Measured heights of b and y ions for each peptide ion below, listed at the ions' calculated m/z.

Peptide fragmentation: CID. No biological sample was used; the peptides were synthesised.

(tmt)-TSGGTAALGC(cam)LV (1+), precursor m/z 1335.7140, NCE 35
m/z 418.250: 3 "b2"
m/z 475.271: 4 "b3"
m/z 532.293: 10 "b4"
m/z 561.307: 3 "y5"
m/z 632.344: 5 "y6"
m/z 633.341: 31 "b5"
m/z 703.381: 3 "y7"
m/z 704.378: 62 "b6"
m/z 775.415: 100 "b7"
m/z 888.499: 73 "b8"
m/z 945.520: 33 "b9"
m/z 1005.503: 2 "y11"
m/z 1105.551: 78 "b10"
m/z 1218.635: 53 "b11"

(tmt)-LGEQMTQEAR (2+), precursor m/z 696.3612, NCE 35
m/z 246.156: 44 "y2"
m/z 343.254: 25 "b1"
m/z 375.199: 3 "y3"
m/z 400.276: 10 "b2"
m/z 503.257: 5 "y4"
m/z 529.318: 50 "b3"
m/z 604.305: 11 "y5"
m/z 657.377: 37 "b4"
m/z 735.345: 13 "y6"
m/z 788.417: 36 "b5"
m/z 863.404: 41 "y7"
m/z 889.465: 25 "b6"
m/z 992.447: 9 "y8"
m/z 1017.524: 24 "b7"
m/z 1049.468: 69 "y9"
m/z 1146.566: 100 "b8"
m/z 1217.603: 26 "b9"

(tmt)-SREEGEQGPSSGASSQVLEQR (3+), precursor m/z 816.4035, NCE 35
m/z 273.156: 2 "y4(2+)"
m/z 301.677: 4 "b3(2+)"
m/z 303.178: 36 "y2"
m/z 366.198: 23 "b4(2+)"
m/z 386.719: 3 "y6(2+)"
m/z 394.709: 7 "b5(2+)"
m/z 430.235: 2 "y7(2+)"
m/z 432.220: 16 "y3"
m/z 459.230: 38 "b6(2+)"
m/z 473.303: 3 "b2"
m/z 509.270: 10 "y9(2+)"
m/z 523.259: 21 "b7(2+)"
m/z 545.304: 29 "y4"
m/z 551.770: 22 "b8(2+)"
m/z 581.297: 3 "y11(2+)"
m/z 600.296: 13 "b9(2+)"
m/z 602.346: 4 "b3"
m/z 624.813: 1 "y12(2+)"
m/z 643.812: 15 "b10(2+)"
m/z 644.373: 37 "y5"
m/z 673.339: 24 "y13(2+)"
m/z 687.328: 31 "b11(2+)"
m/z 701.850: 6 "y14(2+)"
m/z 715.839: 57 "b12(2+)"
m/z 731.389: 6 "b4"
m/z 751.358: 40 "b13(2+)"
m/z 765.879: 4 "y15(2+)"
m/z 772.431: 21 "y6"
m/z 788.410: 7 "b5"
m/z 794.874: 27 "b14(2+)"
m/z 830.400: 3 "y16(2+)"
m/z 838.390: 8 "b15(2+)"
m/z 859.463: 27 "y7"
m/z 902.419: 53 "b16(2+)"
m/z 917.453: 19 "b6"
m/z 946.495: 42 "y8"
m/z 951.953: 52 "b17(2+)"
m/z 987.954: 4 "y19(2+)"
m/z 1008.495: 33 "b18(2+)"
m/z 1017.532: 20 "y9"
m/z 1045.511: 21 "b7"
m/z 1066.004: 2 "y20(2+)"
m/z 1073.016: 100 "b19(2+)"
m/z 1074.554: 82 "y10"
m/z 1102.533: 21 "b8"
m/z 1137.046: 41 "b20(2+)"
m/z 1161.586: 33 "y11"
m/z 1248.618: 11 "y12"
m/z 1286.617: 6 "b10"
m/z 1345.671: 14 "y13"
m/z 1402.692: 8 "y14"
m/z 1430.671: 4 "b12"
m/z 1501.708: 2 "b13"
m/z 1530.751: 5 "y15"
m/z 1716.815: 10 "y17"

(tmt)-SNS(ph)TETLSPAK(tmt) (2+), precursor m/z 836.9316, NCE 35
m/z 317.202: 5 "b1"
m/z 376.276: 41 "y1"
m/z 431.245: 7 "b2"
m/z 447.313: 6 "y2"
m/z 538.313: 1 "y8(2+)"
m/z 544.366: 71 "y3"
m/z 598.244: 2 "b3"
m/z 631.398: 65 "y4"
m/z 678.834: 2 "y10(2+)"
m/z 699.291: 1 "b4"
m/z 744.482: 21 "y5"
m/z 828.334: 100 "b5"
m/z 845.529: 19 "y6"
m/z 929.381: 2 "b6"
m/z 974.572: 11 "y7"
m/z 1042.466: 7 "b7"
m/z 1075.620: 40 "y8"
m/z 1129.498: 7 "b8"
m/z 1226.550: 1 "b9"
m/z 1242.618: 3 "y9"
m/z 1297.587: 7 "b10"
m/z 1356.661: 1 "y10"

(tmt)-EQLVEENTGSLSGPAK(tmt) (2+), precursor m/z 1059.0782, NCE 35
m/z 359.213: 19 "b1"
m/z 376.276: 43 "y1"
m/z 447.313: 11 "y2"
m/z 473.282: 6 "y8(2+)"
m/z 487.271: 37 "b2"
m/z 544.366: 100 "y3"
m/z 600.355: 54 "b3"
m/z 601.387: 81 "y4"
m/z 688.419: 72 "y5"
m/z 699.424: 54 "b4"
m/z 801.503: 39 "y6"
m/z 815.946: 2 "y14(2+)"
m/z 828.466: 87 "b5"
m/z 879.975: 4 "y15(2+)"
m/z 888.535: 11 "y7"
m/z 945.557: 46 "y8"
m/z 957.509: 80 "b6"
m/z 1046.604: 24 "y9"
m/z 1071.552: 17 "b7"
m/z 1160.647: 54 "y10"
m/z 1172.600: 15 "b8"
m/z 1229.621: 7 "b9"
m/z 1289.690: 31 "y11"
m/z 1316.653: 22 "b10"
m/z 1418.732: 57 "y12"
m/z 1429.737: 17 "b11"
m/z 1516.769: 22 "b12"
m/z 1517.801: 52 "y13"
m/z 1573.791: 15 "b13"
m/z 1630.885: 15 "y14"
m/z 1670.844: 2 "b14"
m/z 1741.881: 19 "b15"
m/z 1758.943: 13 "y15"

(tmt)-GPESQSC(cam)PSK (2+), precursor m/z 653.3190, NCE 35
m/z 234.145: 7 "y2"
m/z 287.192: 5 "b1"
m/z 331.198: 51 "y3"
m/z 384.244: 1 "b2"
m/z 461.700: 2 "y8(2+)"
m/z 491.228: 9 "y4"
m/z 510.227: 2 "y9(2+)"
m/z 513.287: 35 "b3"
m/z 578.260: 16 "y5"
m/z 600.319: 24 "b4"
m/z 706.319: 2 "y6"
m/z 728.378: 26 "b5"
m/z 793.351: 20 "y7"
m/z 815.410: 31 "b6"
m/z 922.393: 1 "y8"
m/z 975.440: 100 "b7"
m/z 1019.446: 6 "y9"
m/z 1159.525: 15 "b9"